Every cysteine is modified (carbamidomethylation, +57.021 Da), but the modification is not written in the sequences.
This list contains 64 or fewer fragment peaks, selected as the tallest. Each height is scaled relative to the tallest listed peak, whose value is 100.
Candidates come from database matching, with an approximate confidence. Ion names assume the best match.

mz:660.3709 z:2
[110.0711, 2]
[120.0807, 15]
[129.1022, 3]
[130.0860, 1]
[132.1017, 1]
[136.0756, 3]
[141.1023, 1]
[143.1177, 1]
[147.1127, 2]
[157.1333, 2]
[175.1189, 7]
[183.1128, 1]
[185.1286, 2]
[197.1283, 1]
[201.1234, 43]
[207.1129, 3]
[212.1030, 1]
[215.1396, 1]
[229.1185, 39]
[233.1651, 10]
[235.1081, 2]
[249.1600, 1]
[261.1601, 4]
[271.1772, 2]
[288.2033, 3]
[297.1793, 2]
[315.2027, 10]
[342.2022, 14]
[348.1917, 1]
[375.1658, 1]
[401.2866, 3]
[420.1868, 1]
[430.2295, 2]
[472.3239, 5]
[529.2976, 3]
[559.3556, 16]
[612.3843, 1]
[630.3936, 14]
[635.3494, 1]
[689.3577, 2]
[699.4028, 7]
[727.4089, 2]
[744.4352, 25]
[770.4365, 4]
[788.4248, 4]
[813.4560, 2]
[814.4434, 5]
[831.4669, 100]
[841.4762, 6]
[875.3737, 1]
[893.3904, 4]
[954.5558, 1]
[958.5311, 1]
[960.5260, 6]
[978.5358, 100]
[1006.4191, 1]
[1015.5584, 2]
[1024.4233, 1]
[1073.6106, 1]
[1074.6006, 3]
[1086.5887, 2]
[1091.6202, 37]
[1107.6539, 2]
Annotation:
- y1 +R, 175.12
- y2 +L, 288.20
- y3 +I, 401.29
- y4 +A, 472.32
- y5 +S, 559.36
- y6 +A, 630.39
- y7 +N, 744.44
- y8 +S, 831.47
- y9 +F, 978.54
- y10 +L, 1091.62
- b2 +DI, 229.12
- b3 +L, 342.20
- y2-NH3, 271.18
- y6-H2O, 612.38
- y7-NH3, 727.41
- y8-H2O, 813.46
- y8-NH3, 814.44
- y9-H2O, 960.53
- y10-H2O, 1073.61
- y10-NH3, 1074.60
- a2, 201.12
- internal-AI-CO, 157.13
- internal-AI, 185.13
- internal-FS-CO, 207.11
- internal-LF-CO, 233.17
- internal-FS, 235.11
- internal-LF, 261.16
- internal-LFS, 348.19
- internal-FSNA, 420.19
- immonium F, 120.08
Suggested sequence: DILFSNASAILR
Assignment confidence: secure
Modified residues: none; Elemental formula: C59H98N16O18; Monoisotopic mass: 1318.7245 Da; Cleavages seen: 10 of 11; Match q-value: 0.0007

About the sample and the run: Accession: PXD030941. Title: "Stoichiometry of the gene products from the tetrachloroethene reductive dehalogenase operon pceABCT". Protein digestion was performed with trypsin. These spectra were measured on Orbitrap Exploris 480.